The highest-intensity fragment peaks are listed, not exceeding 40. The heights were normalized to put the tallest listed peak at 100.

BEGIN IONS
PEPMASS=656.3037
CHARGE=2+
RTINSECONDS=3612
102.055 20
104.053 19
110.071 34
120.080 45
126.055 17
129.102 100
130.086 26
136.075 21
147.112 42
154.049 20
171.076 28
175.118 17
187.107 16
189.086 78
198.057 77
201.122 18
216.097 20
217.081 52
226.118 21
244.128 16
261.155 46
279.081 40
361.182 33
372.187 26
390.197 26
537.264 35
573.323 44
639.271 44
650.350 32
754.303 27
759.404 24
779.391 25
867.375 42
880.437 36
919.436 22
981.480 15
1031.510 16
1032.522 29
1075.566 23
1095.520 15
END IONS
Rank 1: SENTTELFENK, 0.99
Theoretical neutral mass: 1310.5990 Da
Precursor mass error: -4.7 ppm
Intensity explained: 51%
Cleavages seen: 9 of 10
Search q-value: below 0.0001
Source protein: Protein HTATIP2 (MEDL_58837, A0A8S3UWW6)
Residues: 262-272
Precursor neutral mass: 1310.593 Da
Residues whose order the peaks leave open: S1-E2
Explained peaks: {"129.102": "y1-H2O", "189.086": "a2", "217.081": "b2", "261.155": "y2", "120.080": "immonium F", "147.112": "y1", "880.437": "y7", "537.264": "y4", "650.350": "y5", "130.086": "y1-NH3", "372.187": "y3-H2O", "390.197": "y3", "779.391": "y6", "216.097": "int(NT)", "102.055": "immonium E", "244.128": "y2-NH3", "981.480": "y8", "1095.520": "y9"}

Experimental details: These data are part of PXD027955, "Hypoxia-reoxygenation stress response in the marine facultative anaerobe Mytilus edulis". The material is from Mytilus edulis. Conditions of this sample: material: digestive gland mitochondria; extract: phosphoprotein enrichment; treatment: normoxic control. The peptides result from digestion with trypsin. Data were collected on Q Exactive.